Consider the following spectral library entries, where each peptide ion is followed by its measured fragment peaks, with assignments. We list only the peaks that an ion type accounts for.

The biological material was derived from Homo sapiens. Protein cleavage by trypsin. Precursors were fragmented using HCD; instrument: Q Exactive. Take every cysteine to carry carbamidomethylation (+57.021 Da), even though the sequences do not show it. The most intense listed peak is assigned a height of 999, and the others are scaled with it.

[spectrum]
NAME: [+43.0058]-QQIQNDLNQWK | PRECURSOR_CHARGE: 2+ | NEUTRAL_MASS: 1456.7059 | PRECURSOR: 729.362
mass/charge | I(rel) | label
--- | --- | ---
101.072 | 360 | Q immonium
129.103 | 154 | y1-H2O
130.086 | 101 | y1-NH3
144.077 | 236 | a1
147.113 | 202 | y1
159.092 | 128 | W immonium
172.072 | 999 | b1
201.124 | 82 | int DL-CO
214.155 | 120 | int QI-CO
229.119 | 44 | int DL
230.078 | 52 | int ND
242.150 | 116 | int QI
243.109 | 120 | int QN
272.135 | 63 | a2
283.104 | 445 | b2-NH3
300.130 | 754 | b2
333.192 | 295 | y2
343.161 | 70 | int NDL
356.193 | 67 | int IQN
370.208 | 63 | int QIQ
396.188 | 69 | b3-NH3
413.215 | 80 | b3
443.240 | 92 | y3-H2O
444.222 | 134 | y3-NH3
457.204 | 40 | int NDLN
461.251 | 111 | y3
471.219 | 89 | int IQND
514.252 | 59 | y8-H2O^2+
558.269 | 68 | y4-NH3
575.294 | 273 | y4
671.354 | 36 | y5-NH3
688.381 | 209 | y5
786.386 | 41 | y6-NH3
803.406 | 217 | y6
900.420 | 118 | y7-NH3
917.450 | 384 | y7
1027.492 | 87 | y8-H2O
1028.482 | 394 | y8-NH3
1045.509 | 319 | y8
1158.588 | 217 | y9
1269.625 | 49 | y10-NH3
1286.642 | 59 | y10
Confidence: 90%

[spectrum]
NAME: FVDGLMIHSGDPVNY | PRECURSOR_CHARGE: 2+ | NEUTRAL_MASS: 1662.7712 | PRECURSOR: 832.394
mass/charge | I(rel) | label
--- | --- | ---
104.054 | 103 | M immonium
110.072 | 180 | H immonium
120.081 | 999 | F immonium
136.076 | 557 | Y immonium
169.134 | 98 | int PV-CO
182.081 | 120 | y1
197.129 | 76 | int PV
214.119 | 101 | int VN
219.149 | 687 | a2
225.098 | 62 | int HS
247.145 | 133 | b2
279.097 | 299 | y2-NH3
286.140 | 182 | int DGL
296.124 | 309 | y2
362.172 | 59 | b3
397.147 | 147 | int HSGD
417.180 | 87 | int DGLM
474.236 | 73 | y4-H2O
492.247 | 119 | y4
663.320 | 103 | b6
888.382 | 79 | y8
913.461 | 157 | b8
984.446 | 138 | y9-NH3
1000.496 | 154 | b9
1172.542 | 440 | b11
1269.597 | 126 | b12
1368.674 | 132 | b13
1417.640 | 100 | y13
Confidence: 99%

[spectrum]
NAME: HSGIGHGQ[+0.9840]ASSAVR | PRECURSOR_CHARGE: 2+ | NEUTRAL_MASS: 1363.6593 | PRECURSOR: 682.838
mass/charge | I(rel) | label
--- | --- | ---
110.072 | 999 | H immonium
175.119 | 201 | y1
195.088 | 65 | int GH
197.103 | 105 | a2
225.099 | 522 | b2
264.109 | 44 | b3-H2O
282.120 | 133 | b3
367.209 | 161 | a4
395.204 | 190 | b4
424.230 | 71 | a5
452.225 | 124 | b5
457.228 | 167 | y9^2+
485.739 | 97 | y10^2+
519.289 | 83 | y5
537.242 | 64 | b12-H2O^2+
561.290 | 91 | a6
570.792 | 256 | y12^2+
589.285 | 56 | b6
590.328 | 186 | y6
605.303 | 121 | y13-H2O^2+
614.308 | 396 | y13^2+
673.833 | 935 | precursor-H2O^2+
719.367 | 95 | y7
758.382 | 47 | y8-H2O
776.392 | 548 | y8
913.450 | 282 | y9
970.472 | 672 | y10
1083.555 | 129 | y11
1091.487 | 43 | b12
1140.576 | 534 | y12
1209.606 | 77 | y13-H2O
1210.586 | 47 | y13-NH3
1227.610 | 328 | y13
Confidence: 99%

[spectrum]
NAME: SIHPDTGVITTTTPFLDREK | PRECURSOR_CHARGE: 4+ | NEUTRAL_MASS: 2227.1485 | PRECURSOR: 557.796
mass/charge | I(rel) | label
--- | --- | ---
102.055 | 156 | E immonium
110.072 | 263 | H immonium
120.081 | 363 | F immonium
129.102 | 276 | y1-H2O
130.086 | 276 | y1-NH3
147.113 | 122 | y1
173.129 | 92 | a2
201.124 | 151 | b2
320.172 | 140 | b3-H2O
338.182 | 385 | b3
432.256 | 111 | y3
452.749 | 478 | y7^2+
503.272 | 149 | y8^2+
660.371 | 149 | y5
708.332 | 452 | b7
711.384 | 133 | y12^2+
779.402 | 170 | a8
807.396 | 444 | b8
886.479 | 91 | y7-H2O
904.490 | 999 | y7
920.480 | 124 | b9
1005.535 | 171 | y8
1106.586 | 199 | y9
Confidence: 99%

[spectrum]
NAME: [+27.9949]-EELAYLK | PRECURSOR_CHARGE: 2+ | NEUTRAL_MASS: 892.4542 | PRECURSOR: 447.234
mass/charge | I(rel) | label
--- | --- | ---
102.056 | 999 | E immonium
129.103 | 453 | y1-H2O
130.050 | 333 | a1
130.087 | 504 | y1-NH3
136.076 | 511 | Y immonium
147.113 | 625 | y1
158.045 | 213 | b1
185.129 | 79 | int LA
207.114 | 188 | int AY-CO
235.108 | 289 | int AY
242.187 | 87 | y2-H2O
260.197 | 599 | y2
269.077 | 330 | b2-H2O
287.088 | 404 | b2
348.192 | 361 | int LAY
372.177 | 68 | a3
382.160 | 89 | b3-H2O
400.173 | 245 | b3
423.261 | 513 | y3
453.199 | 159 | b4-H2O
471.209 | 111 | b4
494.299 | 807 | y4
607.382 | 535 | y5
616.265 | 84 | b5-H2O
718.412 | 63 | y6-H2O
Confidence: 85%